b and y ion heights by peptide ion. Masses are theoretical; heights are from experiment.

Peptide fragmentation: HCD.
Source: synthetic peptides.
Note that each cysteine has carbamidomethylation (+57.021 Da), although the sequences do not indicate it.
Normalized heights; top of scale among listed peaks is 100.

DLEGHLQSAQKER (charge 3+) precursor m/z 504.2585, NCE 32
175.12 12 y1
216.63 1 y3++
229.12 25 b2
280.66 1 y4++
304.16 7 y2
316.18 3 y5++
358.16 2 b3
359.70 4 y6++
397.20 1 b7++
423.73 2 y7++
432.26 17 y3
440.71 1 b8++
480.27 11 y8++
548.80 30 y9++
552.24 4 b5
560.32 23 y4
577.31 54 y10++
631.35 13 y5
641.83 100 y11++
665.33 3 b6
698.37 4 y12++
718.38 31 y6
793.38 2 b7
846.44 33 y7
880.42 2 b8
951.45 1 b9
959.53 24 y8

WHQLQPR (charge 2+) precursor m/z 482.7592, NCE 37
175.12 10 y1
272.17 23 y2
321.19 1 y5++
324.15 44 b2
389.72 41 y6++
400.23 10 y3
452.20 7 b3
513.31 49 y4
565.29 3 b4
641.37 100 y5
693.35 1 b5
778.43 18 y6
790.40 1 b6

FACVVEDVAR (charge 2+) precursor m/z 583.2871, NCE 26
175.12 3 y1
219.11 20 b2
246.16 3 y2
344.68 1 y6++
345.22 6 y3
379.14 41 b3
460.25 11 y4
474.23 43 y8++
478.21 11 b4
509.75 5 y9++
577.28 4 b5
589.29 43 y5
688.36 100 y6
706.32 1 b6
787.43 54 y7
821.35 1 b7
947.46 48 y8
1018.50 10 y9

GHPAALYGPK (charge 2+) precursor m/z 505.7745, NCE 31
147.11 2 y1
195.09 89 b2
244.17 2 y2
292.14 1 b3
301.19 7 y3
363.18 1 b4
408.73 9 y8++
434.21 1 b5
464.25 6 y4
477.26 1 y9++
547.30 1 b6
577.33 2 y5
648.37 3 y6
719.41 5 y7
767.38 1 b8
816.46 100 y8

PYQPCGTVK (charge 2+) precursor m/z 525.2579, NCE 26
147.11 4 y1
246.18 2 y2
261.12 37 b2
347.23 1 y3
389.18 45 b3
395.20 2 y7++
404.25 3 y4
476.73 2 y8++
564.28 2 y5
646.27 1 b5
661.33 100 y6
789.39 31 y7
804.33 2 b7
903.40 2 b8
952.46 23 y8

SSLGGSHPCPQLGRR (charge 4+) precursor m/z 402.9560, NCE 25
130.09 2 y3+++
175.07 11 b2
175.12 4 y1
313.65 1 b7++
328.51 4 y8+++
363.72 3 y6++
374.20 5 y9+++
388.24 1 y3
403.21 49 y10+++
422.22 9 y11+++
441.22 100 y12+++
443.74 2 y7++
478.92 81 y13+++
492.26 40 y8++
507.93 13 y14+++
560.79 5 y9++
604.31 2 y10++
611.29 1 b12++
632.82 6 y11++
661.33 20 y12++

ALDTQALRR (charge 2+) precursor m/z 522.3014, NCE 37
175.12 37 y1
185.13 20 b2
258.17 2 y4++
300.16 11 b3
322.20 3 y5++
331.22 2 y2
372.73 100 y6++
401.20 4 b4
430.24 14 y7++
444.30 3 y3
486.78 9 y8++
515.34 7 y4
529.26 2 b5
600.30 3 b6
643.40 3 y5
713.38 1 b7
744.45 4 y6
859.47 5 y7
869.48 8 b8
972.56 1 y8